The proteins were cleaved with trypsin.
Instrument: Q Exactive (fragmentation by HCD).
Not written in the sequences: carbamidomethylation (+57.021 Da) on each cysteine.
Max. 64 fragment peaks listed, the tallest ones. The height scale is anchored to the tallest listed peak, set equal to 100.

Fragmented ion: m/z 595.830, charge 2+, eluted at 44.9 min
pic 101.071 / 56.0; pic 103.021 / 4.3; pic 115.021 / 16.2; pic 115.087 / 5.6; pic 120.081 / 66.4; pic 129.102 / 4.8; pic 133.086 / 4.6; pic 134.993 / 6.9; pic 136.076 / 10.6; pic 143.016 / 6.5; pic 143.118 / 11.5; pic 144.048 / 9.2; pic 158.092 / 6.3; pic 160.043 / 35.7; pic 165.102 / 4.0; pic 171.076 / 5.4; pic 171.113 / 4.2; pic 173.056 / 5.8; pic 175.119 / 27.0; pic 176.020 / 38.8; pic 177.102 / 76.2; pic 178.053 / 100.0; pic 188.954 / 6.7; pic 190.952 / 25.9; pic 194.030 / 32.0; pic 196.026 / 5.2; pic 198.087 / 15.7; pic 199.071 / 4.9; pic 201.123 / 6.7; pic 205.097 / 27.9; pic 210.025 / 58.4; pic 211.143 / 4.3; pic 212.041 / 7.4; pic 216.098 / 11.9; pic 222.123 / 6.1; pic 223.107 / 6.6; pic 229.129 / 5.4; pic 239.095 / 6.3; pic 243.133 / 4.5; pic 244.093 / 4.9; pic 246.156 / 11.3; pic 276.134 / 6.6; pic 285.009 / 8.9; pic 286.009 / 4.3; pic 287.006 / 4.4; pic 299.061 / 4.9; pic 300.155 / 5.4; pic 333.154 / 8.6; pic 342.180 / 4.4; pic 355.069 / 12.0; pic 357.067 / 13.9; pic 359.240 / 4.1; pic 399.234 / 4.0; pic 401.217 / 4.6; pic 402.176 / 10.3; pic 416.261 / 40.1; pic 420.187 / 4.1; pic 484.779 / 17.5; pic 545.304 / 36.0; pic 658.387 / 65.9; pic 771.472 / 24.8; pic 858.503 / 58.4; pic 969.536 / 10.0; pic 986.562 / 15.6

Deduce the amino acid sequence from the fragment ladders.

The precursor, m/z 595.830 with charge state 2+, has neutral mass 1189.645 Da.

y ladder (C-terminus first), start = water + proton (19.018):
y1 175.119: +156.101 = R
y2 246.156: +71.037 = A
y3 359.240: +113.084 = L/I
y4 416.261: +57.021 = G
y5 545.304: +129.043 = E
y6 658.387: +113.083 = L/I
y7 771.472: +113.085 = L/I
y8 858.503: +87.031 = S
y9 986.562: +128.059 = Q
Delta mass, final y ion to intact peptide (MH+): 204.09 = a gap (could be F + G, in either order)

b ladder from the N-terminus, baseline proton = 1.007:
b2 205.097: +204.090 = a gap (could be F + G, in either order)
b3 333.154: +128.057 = Q
b4 420.187: +87.033 = S

Result: (204.090 Da)QSLLEGLAR, incomplete where a mass is shown. L = Leu or Ile.

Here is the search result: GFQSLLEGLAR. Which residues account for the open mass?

Gap 204.090 -> GF (204.090)
The peptide's calculated mass is 1189.646 Da.

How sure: 0.99
Annotation:
  101.07 imm Q
  120.08 imm F
  143.12 internal GL-CO
  158.09 y(1)-NH3
  171.11 internal GL
  175.12 y(1)
  177.10 a(2)
  198.09 internal QS-H2O
  201.12 internal SL
  205.10 b(2)
  216.10 internal QS
  229.13 y(2)-NH3
  243.13 internal LE
  246.16 y(2)
  276.13 internal FQ
  300.16 internal LEG
  333.15 b(3)
  359.24 y(3)
  399.23 y(4)-NH3
  402.18 b(4)-H2O
  416.26 y(4)
  420.19 b(4)
  484.78 y(9)-H2O^2
  545.30 y(5)
  658.39 y(6)
  771.47 y(7)
  858.50 y(8)
  969.54 y(9)-NH3
  986.56 y(9)